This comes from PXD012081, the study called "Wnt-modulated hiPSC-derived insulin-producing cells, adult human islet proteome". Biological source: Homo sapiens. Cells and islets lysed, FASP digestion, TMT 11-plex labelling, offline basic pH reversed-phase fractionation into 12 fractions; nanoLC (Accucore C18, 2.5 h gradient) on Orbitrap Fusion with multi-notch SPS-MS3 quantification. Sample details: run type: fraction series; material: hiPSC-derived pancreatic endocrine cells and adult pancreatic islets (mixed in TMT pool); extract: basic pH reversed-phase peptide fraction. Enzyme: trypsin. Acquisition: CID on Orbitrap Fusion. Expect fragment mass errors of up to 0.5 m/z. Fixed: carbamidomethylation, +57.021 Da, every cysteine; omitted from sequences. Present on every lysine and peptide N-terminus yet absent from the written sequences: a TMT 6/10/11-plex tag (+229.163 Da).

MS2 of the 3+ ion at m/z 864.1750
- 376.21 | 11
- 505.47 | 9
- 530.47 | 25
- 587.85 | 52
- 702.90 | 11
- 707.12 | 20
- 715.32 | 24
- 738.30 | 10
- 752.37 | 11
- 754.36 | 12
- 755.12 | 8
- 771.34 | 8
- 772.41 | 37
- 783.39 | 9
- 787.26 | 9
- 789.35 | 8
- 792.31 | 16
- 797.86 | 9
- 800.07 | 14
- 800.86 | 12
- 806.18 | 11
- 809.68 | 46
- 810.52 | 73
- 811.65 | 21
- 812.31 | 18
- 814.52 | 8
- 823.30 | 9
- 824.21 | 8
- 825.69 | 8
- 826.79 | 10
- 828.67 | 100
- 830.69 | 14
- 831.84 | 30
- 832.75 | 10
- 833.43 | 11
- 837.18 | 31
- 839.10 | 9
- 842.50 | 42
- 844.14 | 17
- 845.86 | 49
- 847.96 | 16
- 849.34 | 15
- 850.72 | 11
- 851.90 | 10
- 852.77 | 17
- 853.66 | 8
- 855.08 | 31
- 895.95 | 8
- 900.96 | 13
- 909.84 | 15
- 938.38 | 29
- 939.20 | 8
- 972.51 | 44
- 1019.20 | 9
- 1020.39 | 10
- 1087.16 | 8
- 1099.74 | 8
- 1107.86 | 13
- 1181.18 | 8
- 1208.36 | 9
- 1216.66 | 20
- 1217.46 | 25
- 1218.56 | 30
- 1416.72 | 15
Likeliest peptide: KKDDETVDSLGPLEK (confident)
Modifications: only the fixed ones
Precursor error: -0.2 ppm
Matched intensity: 27%
Bond coverage: 8 of 14
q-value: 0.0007
Protein match: Cell division cycle protein 23 homolog (CDC23, Q9UJX2)
Measured neutral mass: 2589.503 Da
Residues the ladder does not order: K1-D3, E5-T6, S9-L10, P12-E14
Interpreted peaks:
- 376.21 | 11 [y1]
- 505.47 | 9 [unknown]
- 530.47 | 25 [b3++]
- 587.85 | 52 [b4++]
- 702.90 | 11 [b6++]
- 707.12 | 20 [unknown]
- 715.32 | 24 [y4]
- 738.30 | 10 [unknown]
- 752.37 | 11 [b7++]
- 754.36 | 12 [unknown]
- 755.12 | 8 [unknown]
- 771.34 | 8 [unknown]
- 772.41 | 37 [y5]
- 783.39 | 9 [unknown]
- 787.26 | 9 [unknown]
- 789.35 | 8 [unknown]
- 792.31 | 16 [unknown]
- 797.86 | 9 [unknown]
- 800.07 | 14 [unknown]
- 800.86 | 12 [unknown]
- 806.18 | 11 [unknown]
- 809.68 | 46 [b8++]
- 810.52 | 73 [unknown]
- 811.65 | 21 [unknown]
- 812.31 | 18 [unknown]
- 814.52 | 8 [unknown]
- 823.30 | 9 [unknown]
- 824.21 | 8 [unknown]
- 825.69 | 8 [unknown]
- 826.79 | 10 [unknown]
- 828.67 | 100 [unknown]
- 830.69 | 14 [unknown]
- 831.84 | 30 [unknown]
- 832.75 | 10 [unknown]
- 833.43 | 11 [unknown]
- 837.18 | 31 [unknown]
- 839.10 | 9 [unknown]
- 842.50 | 42 [unknown]
- 844.14 | 17 [unknown]
- 845.86 | 49 [unknown]
- 847.96 | 16 [unknown]
- 849.34 | 15 [unknown]
- 850.72 | 11 [unknown]
- 851.90 | 10 [unknown]
- 852.77 | 17 [unknown]
- 853.66 | 8 [unknown]
- 855.08 | 31 [unknown]
- 895.95 | 8 [unknown]
- 900.96 | 13 [b10-H2O++]
- 909.84 | 15 [b10++]
- 938.38 | 29 [b11++]
- 939.20 | 8 [unknown]
- 972.51 | 44 [y7]
- 1019.20 | 9 [unknown]
- 1020.39 | 10 [unknown]
- 1087.16 | 8 [unknown]
- 1099.74 | 8 [unknown]
- 1107.86 | 13 [unknown]
- 1181.18 | 8 [unknown]
- 1208.36 | 9 [unknown]
- 1216.66 | 20 [unknown]
- 1217.46 | 25 [unknown]
- 1218.56 | 30 [unknown]
- 1416.72 | 15 [y11]